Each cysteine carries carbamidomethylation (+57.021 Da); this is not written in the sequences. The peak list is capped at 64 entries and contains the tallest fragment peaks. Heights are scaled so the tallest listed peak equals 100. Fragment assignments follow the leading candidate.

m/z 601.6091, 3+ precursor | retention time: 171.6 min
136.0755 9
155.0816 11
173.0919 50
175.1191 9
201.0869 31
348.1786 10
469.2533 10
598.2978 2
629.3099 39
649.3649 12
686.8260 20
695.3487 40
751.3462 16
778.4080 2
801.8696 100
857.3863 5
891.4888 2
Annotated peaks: [(175.1191, "y1 +R"), (469.2533, "y3 +FF"), (598.2978, "y4 +E"), (695.3487, "y5 +P"), (348.1786, "y5²⁺"), (629.3099, "y9²⁺"), (686.8260, "y10²⁺ +D"), (751.3462, "y11²⁺ +E"), (801.8696, "y12²⁺ +T"), (201.0869, "b2 +AE"), (857.3863, "y13-H2O²⁺"), (173.0919, "a2"), (136.0755, "immonium Y")]
Candidate: AETEDGRWYPEFFR
Probability: 99%
Chemical formula: C83H111N21O25 | Explained intensity: 93% | Cleavages seen: 8 of 13 | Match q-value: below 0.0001 | Species: Pseudomonas putida | Neutral mass: 1801.805 Da | Order not fixed by the main ion series: A1-E2, G6-Y9

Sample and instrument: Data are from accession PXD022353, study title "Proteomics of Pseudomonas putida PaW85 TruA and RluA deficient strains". The sample material stems from Pseudomonas putida KT2440. Sample conditions: strain: PaW85 (KT2440 isogenic); material: whole cells; genotype: truA deletion; medium: M9 glucose + casamino acids; time: mid-log phase. The sample was digested using trypsin. Data acquired on LTQ Orbitrap XL.